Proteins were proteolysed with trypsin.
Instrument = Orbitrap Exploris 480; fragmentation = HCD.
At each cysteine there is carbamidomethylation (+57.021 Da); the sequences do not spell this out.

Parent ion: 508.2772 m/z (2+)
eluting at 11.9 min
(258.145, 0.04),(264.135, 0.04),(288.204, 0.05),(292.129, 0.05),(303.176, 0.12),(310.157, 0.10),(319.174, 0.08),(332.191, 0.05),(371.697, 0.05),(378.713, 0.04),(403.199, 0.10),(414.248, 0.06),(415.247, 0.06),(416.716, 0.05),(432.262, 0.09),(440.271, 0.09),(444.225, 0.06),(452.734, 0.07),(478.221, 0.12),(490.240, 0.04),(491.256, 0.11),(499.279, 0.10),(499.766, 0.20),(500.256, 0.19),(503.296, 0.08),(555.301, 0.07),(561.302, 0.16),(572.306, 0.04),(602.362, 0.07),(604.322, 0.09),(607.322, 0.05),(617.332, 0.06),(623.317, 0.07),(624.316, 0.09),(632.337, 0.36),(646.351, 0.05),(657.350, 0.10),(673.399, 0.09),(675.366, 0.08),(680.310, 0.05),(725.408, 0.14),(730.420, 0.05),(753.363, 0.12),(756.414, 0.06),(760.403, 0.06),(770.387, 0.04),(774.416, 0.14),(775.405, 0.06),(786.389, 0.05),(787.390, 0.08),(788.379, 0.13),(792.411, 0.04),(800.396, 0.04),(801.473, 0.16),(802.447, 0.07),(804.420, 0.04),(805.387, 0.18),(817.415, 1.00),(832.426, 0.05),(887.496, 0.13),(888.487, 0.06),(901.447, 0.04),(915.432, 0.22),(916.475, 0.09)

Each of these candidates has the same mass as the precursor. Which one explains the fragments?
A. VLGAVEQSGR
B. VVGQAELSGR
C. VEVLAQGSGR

Choice B (VVGQAELSGR). Matching b and y ions: 2 for A, 7 for B and 2 for C.

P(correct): 90%
Fragment annotation: 258.145 internal LSG, 319.174 y3, 371.697 y7-H2O^2, 414.248 y4-H2O, 432.262 y4, 499.279 prec-H2O^2, 499.766 prec-NH3^2, 561.302 y5, 632.337 y6, 760.403 y7, 800.396 y8-NH3, 817.415 y8, 916.475 y9